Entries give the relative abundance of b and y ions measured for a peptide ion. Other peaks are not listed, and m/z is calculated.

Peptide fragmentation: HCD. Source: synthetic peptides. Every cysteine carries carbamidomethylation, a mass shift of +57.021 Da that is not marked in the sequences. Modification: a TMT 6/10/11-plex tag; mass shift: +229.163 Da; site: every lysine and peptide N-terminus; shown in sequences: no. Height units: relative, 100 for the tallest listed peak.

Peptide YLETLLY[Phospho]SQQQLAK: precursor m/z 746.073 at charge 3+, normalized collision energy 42
376.276; 100 <y1>
447.313; 93 <y2>
736.408; 69 <b4>
849.492; 59 <b5>
560.397; 45 <y3>
962.576; 36 <b6>
635.360; 31 <b3>
688.456; 22 <y4>
393.234; 20 <b1>
506.318; 16 <b2>
1205.606; 9 <b7>
816.514; 8 <y5>

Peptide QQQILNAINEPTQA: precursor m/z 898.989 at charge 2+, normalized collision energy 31
416.214; 100 <y4>
1025.594; 67 <b7>
1381.764; 43 <b10>
840.514; 41 <b5>
1138.678; 41 <b8>
218.114; 37 <y2>
727.430; 37 <b4>
954.557; 37 <b6>
1252.721; 24 <b9>
319.161; 11 <y3>

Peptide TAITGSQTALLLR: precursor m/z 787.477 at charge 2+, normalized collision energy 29
1059.616; 100 <y10>
402.255; 82 <b2>
515.339; 82 <b3>
175.119; 72 <y1>
331.218; 68 <b1>
1243.737; 66 <y12>
1173.668; 55 <b10>
958.568; 51 <y9>
1172.700; 50 <y11>
616.387; 38 <b4>
1286.752; 23 <b11>
1399.836; 21 <b12>
760.440; 19 <b6>
888.499; 17 <b7>
673.408; 14 <b5>
989.547; 14 <b8>
901.547; 13 <y8>
288.203; 11 <y2>
585.408; 9 <y5>
401.287; 8 <y3>
514.371; 8 <y4>
814.515; 7 <y7>
686.456; 6 <y6>
622.372; 2 <y12^2>
586.854; 1 <y11^2>